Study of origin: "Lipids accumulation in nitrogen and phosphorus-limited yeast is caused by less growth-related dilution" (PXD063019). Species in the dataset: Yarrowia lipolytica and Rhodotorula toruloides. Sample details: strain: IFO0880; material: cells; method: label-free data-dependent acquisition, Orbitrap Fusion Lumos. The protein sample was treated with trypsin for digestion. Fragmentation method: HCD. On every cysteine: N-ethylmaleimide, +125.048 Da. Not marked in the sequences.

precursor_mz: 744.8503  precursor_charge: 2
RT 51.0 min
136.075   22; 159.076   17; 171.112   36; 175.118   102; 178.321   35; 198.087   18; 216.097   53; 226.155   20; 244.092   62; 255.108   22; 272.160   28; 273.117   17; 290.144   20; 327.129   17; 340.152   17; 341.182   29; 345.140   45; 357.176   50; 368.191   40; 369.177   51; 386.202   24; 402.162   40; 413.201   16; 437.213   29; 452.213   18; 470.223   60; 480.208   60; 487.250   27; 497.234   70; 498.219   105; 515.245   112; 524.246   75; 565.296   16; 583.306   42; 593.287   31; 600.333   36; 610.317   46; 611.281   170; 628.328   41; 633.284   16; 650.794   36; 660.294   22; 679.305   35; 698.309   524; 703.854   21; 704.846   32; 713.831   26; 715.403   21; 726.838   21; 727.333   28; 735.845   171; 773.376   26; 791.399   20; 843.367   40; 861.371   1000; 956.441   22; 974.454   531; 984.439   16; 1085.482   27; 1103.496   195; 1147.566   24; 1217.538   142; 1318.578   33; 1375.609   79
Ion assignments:
175.118 y(1)
290.144 y(2)
437.213 y(3)
524.246 y(4)
611.281 y(5)
698.309 y(6)
861.371 y(7)
974.454 y(8)
1103.496 y(9)
1217.538 y(10)
1318.578 y(11)
1375.609 y(12)
171.112 b(2)
272.160 b(3)
386.202 b(4)
515.245 b(5)
628.328 b(6)
273.117 y(2)-17
843.367 y(7)-18
956.441 y(8)-18
1085.482 y(9)-18
650.794 y(11)-18^2
679.305 y(12)-18^2
368.191 b(4)-18
369.177 b(4)-17
497.234 b(5)-18
498.219 b(5)-17
610.317 b(6)-18
773.376 b(7)-18
487.250 a(5)
600.333 a(6)
735.845 p-18^2
159.076 internal GT
198.087 internal TN-18
216.097 internal TN
244.092 internal NE
327.129 internal TNE-18
345.140 internal TNE
357.176 internal NEL
402.162 internal GTNE
136.075 imm Y
Call: LGTNELYSSSFDR
Confidence: 99%
Formula: C64H97N17O24; Theoretical neutral mass: 1487.6892 Da; Precursor error: -2.1 ppm; Stretches of unproven order: none